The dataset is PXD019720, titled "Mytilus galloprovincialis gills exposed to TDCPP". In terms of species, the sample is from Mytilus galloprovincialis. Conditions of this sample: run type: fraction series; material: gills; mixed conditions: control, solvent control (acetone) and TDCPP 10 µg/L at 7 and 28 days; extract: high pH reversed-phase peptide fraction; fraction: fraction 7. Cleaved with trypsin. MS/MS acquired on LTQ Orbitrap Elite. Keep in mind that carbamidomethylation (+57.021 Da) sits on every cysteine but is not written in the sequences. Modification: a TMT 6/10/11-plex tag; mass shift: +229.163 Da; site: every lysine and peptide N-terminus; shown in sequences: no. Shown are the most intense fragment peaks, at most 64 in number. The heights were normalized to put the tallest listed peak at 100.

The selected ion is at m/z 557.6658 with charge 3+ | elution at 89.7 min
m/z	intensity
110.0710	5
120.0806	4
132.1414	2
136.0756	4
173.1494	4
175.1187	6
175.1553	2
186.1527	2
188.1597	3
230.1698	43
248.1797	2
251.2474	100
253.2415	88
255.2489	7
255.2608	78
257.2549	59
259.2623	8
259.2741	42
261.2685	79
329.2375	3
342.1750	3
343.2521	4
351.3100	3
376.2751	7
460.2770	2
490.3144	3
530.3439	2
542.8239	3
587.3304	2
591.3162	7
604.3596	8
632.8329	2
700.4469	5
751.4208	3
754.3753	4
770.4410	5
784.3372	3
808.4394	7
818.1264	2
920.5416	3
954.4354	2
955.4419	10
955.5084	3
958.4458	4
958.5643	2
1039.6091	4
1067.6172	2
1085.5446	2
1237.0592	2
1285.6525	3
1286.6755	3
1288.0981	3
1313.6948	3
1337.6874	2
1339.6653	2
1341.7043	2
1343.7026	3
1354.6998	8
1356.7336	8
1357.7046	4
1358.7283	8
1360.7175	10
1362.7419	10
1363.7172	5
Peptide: KEFGFNNK (fairly confident)
Modified residues: only the fixed ones | Intensity explained: 12% | Bond coverage: 6 of 7 | Organism: Mytilus galloprovincialis
Annotation: 230.1698 (cleaved tag); 604.3596 (y3); 376.2751 (y1); 808.4394 (y5); 120.0806 (immonium F); 490.3144 (y2); 955.5084 (y6); 920.5416 (b4); 751.4208 (y4); 587.3304 (y3-NH3); 1067.6172 (b5)